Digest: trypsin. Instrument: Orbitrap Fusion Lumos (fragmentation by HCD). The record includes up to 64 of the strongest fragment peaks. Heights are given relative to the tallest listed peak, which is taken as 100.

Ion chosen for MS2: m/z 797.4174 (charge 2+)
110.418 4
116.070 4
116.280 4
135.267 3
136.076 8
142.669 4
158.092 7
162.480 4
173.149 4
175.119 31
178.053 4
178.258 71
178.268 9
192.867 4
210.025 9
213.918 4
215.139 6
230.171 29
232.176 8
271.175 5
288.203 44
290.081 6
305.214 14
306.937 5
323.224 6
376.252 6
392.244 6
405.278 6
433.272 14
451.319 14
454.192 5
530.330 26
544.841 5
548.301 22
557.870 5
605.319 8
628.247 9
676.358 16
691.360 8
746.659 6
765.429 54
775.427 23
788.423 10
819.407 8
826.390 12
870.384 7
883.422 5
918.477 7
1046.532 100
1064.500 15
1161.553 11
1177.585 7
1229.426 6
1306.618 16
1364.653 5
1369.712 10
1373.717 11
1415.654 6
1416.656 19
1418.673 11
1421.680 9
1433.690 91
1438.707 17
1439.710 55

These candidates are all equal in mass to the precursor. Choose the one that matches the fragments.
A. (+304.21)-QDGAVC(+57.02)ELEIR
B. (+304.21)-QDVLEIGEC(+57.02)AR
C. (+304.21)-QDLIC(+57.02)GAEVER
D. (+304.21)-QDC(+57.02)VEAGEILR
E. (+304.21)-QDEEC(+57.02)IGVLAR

It's A: (+304.21)-QDGAVC(+57.02)ELEIR. Matched b and y ion counts: 15 for A, 5 for B, 5 for C, 9 for D and 5 for E.

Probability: 99%
Ion assignments: 158.092 (y1-NH3), 175.119 (y1), 271.175 (y2-NH3), 288.203 (y2), 305.214 (cleaved tag), 405.278 (a1), 433.272 (b1), 530.330 (y4), 548.301 (b2), 605.319 (b3), 676.358 (b4), 775.427 (b5), 819.407 (y6), 918.477 (y7), 1046.532 (y9), 1064.500 (b7), 1161.553 (y10), 1177.585 (b8), 1306.618 (b9)